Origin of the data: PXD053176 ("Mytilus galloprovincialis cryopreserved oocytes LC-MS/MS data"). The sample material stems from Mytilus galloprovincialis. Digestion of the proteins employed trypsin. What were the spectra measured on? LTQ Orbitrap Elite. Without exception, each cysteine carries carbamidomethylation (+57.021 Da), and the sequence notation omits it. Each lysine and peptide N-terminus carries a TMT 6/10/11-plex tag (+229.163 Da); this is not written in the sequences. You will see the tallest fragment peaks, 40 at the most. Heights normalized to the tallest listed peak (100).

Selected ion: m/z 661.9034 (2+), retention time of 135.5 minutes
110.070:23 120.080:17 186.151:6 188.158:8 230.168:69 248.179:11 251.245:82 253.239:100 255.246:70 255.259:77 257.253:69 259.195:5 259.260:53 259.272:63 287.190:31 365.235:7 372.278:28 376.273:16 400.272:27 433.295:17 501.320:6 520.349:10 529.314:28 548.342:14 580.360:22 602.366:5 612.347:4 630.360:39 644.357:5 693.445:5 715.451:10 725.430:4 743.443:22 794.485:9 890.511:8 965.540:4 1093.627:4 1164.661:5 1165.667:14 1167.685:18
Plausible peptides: {"GIETIFGK": "very strong"}
Mods: only the fixed ones; Formula: C56[13C]8H105N11[15N]2O16; Monoisotopic mass: 1321.8011 Da; Precursor error: -6.7 ppm; Cleavages seen: 7 of 7; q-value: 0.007; Neutral mass: 1321.792 Da; Termini: one end was not made by the enzyme; Order taken from the database: none
Fragment ions: 120.080 (immonium F) | 230.168 (whole tag) | 259.195 (a1) | 287.190 (b1) | 372.278 (a2) | 376.273 (y1) | 400.272 (b2) | 433.295 (y2) | 501.320 (a3) | 529.314 (b3) | 580.360 (y3) | 602.366 (a4) | 612.347 (b4-H2O) | 630.360 (b4) | 693.445 (y4) | 715.451 (a5) | 725.430 (b5-H2O) | 743.443 (b5) | 794.485 (y5) | 890.511 (b6)